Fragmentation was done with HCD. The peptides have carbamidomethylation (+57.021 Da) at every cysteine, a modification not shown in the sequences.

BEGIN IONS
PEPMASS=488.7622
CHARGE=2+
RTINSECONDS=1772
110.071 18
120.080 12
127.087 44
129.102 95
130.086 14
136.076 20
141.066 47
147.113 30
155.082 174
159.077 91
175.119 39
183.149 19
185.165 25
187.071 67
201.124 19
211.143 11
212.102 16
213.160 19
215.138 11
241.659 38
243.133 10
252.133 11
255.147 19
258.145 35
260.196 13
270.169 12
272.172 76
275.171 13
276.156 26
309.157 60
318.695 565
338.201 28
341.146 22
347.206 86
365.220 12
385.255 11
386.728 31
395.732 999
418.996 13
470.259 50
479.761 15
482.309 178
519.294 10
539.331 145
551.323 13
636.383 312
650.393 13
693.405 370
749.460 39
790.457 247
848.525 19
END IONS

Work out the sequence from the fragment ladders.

Precursor m/z 488.7622 at 2+ works out to 975.510 Da neutral mass.

y ladder, read from the C-terminal end, beginning with water plus a proton (19.018):
y1 175.119: +156.101 = R
y2 272.172: +97.053 = P
y3 385.255: +113.083 = L/I
y4 482.309: +97.054 = P
y5 539.331: +57.022 = G
y6 636.383: +97.052 = P
y7 693.405: +57.022 = G
y8 790.457: +97.052 = P
Last y ion to whole peptide (MH+): 186.06 = perhaps W, or A + D, or E + G (order unknown)

b ions: N-terminus first, starting mass one proton (1.007):
b? 187.071: +186.064 = perhaps W, or A + D, or E + G (order unknown)
b? 341.146: +154.075 = perhaps G + P (order unknown)

From these steps alone: [186.064 Da]PGPGPLPR. L = Leu or Ile.

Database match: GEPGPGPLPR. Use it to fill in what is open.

186.064 = GE (calculated 186.064)
The whole peptide comes to 975.514 Da, against 975.510 measured.

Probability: 99%
Peak assignments: 395.732 [y8 2+]; 318.695 [y6 2+]; 693.405 [y7]; 636.383 [y6]; 790.457 [y8]; 482.309 [y4]; 155.082 [int. PG]; 539.331 [y5]; 159.077 [a2]; 347.206 [y7 2+]; 272.172 [y2]; 187.071 [b2]; 309.157 [int. PGPG]; 127.087 [int. PG-CO]; 175.119 [y1]; 341.146 [b4]; 183.149 [int. PL-CO]; 255.147 [y2-NH3]; 212.102 [int. GPG]; 479.761 [precursor-H2O 2+]; 270.169 [y5 2+]; 365.220 [int. PGPL]; 252.133 [int. PGP]; 385.255 [y3]; 211.143 [int. PL]; 519.294 [int. PGPGPL]